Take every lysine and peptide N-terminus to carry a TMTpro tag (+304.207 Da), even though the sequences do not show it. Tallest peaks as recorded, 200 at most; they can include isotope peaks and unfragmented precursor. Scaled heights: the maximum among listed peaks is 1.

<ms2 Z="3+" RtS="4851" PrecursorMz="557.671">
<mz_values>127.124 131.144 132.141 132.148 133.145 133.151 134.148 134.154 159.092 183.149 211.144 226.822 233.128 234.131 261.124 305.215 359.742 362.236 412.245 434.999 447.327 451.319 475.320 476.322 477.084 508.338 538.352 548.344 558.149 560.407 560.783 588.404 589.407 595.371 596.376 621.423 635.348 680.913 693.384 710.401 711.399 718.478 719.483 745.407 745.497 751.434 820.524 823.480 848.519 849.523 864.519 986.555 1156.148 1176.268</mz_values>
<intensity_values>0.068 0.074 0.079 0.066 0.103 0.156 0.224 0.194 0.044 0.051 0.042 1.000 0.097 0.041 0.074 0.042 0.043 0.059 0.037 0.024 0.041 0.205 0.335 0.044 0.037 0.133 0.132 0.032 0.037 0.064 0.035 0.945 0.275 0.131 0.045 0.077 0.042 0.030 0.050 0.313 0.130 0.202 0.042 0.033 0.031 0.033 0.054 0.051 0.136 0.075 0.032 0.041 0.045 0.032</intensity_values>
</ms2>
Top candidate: GLLPYLN[+0.9840]GSK - 99%
Mods: deamidation on N7
Chemical formula: C65[13C]14H129N13[15N]4O21
Cleavages seen: 9 of 9
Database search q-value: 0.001
Fragment annotation: reporter at 127.124, reporter at 131.144, reporter at 132.141, reporter at 132.148, reporter at 133.145, reporter at 133.151, reporter at 134.148, reporter at 134.154, internal-LP-CO at 183.149, internal-LP at 211.144, internal-PY-CO at 233.128, internal-PY at 261.124, tag ion at 305.215, b1 at 362.236, y5++ at 412.245, a2 at 447.327, y1 at 451.319, b2 at 475.320, b2 isotope at 476.322, y2 at 538.352, a3 at 560.407, b3 at 588.404, b3 isotope at 589.407, y3 at 595.371, y3 isotope at 596.376, y4 at 710.401, y4 isotope at 711.399, a5 at 820.524, y5 at 823.480, b5 at 848.519, b5 isotope at 849.523, y6 at 986.555

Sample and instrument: Peptides were generated by digestion with trypsin. Run on Orbitrap Fusion Lumos.